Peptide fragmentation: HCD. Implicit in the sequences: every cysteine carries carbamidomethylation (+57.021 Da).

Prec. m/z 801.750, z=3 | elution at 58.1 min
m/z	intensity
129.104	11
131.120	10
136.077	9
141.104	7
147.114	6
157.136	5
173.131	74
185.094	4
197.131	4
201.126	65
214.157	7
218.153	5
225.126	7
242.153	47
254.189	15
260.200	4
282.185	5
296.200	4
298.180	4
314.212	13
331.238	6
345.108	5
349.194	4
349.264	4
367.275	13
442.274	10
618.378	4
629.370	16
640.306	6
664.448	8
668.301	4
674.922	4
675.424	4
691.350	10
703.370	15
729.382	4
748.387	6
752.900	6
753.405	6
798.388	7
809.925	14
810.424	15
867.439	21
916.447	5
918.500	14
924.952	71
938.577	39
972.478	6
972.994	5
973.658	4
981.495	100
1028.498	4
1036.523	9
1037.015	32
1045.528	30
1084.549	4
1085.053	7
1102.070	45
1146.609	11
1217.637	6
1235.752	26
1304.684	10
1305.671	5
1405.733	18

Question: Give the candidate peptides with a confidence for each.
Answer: TVLQIDDNVTSAVEGINRMTRA
ID confidence: 0.90

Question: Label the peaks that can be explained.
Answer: 981.495 is y18²⁺, 173.131 is a2, 924.952 is y17²⁺, 201.126 is b2, 242.153 is internal-LQ, 1102.070 is y20²⁺, 1037.015 is y19-NH3²⁺, 1045.528 is y19²⁺, 867.439 is y16²⁺, 1405.733 is y13, 703.370 is y13²⁺, 810.424 is y15²⁺ isotope, 918.500 is y8, 809.925 is y15²⁺, 314.212 is b3, 1146.609 is y10, 442.274 is b4, 1304.684 is y12, 1036.523 is y19-H2O²⁺, 214.157 is internal-LQ-CO, 1217.637 is y11, 753.405 is y14²⁺ isotope, 748.387 is y6, 752.900 is y14²⁺, 972.478 is y18-H2O²⁺, 972.994 is y18-NH3²⁺, 345.108 is internal-DDN, 916.447 is y17-NH3²⁺, 296.200 is b3-H2O

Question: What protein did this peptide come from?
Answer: Mitochondrial import receptor subunit TOM34 (TOMM34, Q15785), residues 110 to 131.

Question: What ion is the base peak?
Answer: The peak at m/z 981.495 belongs to y18²⁺, i.e. the last 18 residues (IDDNVTSAVEGINRMTRA), charge 2+.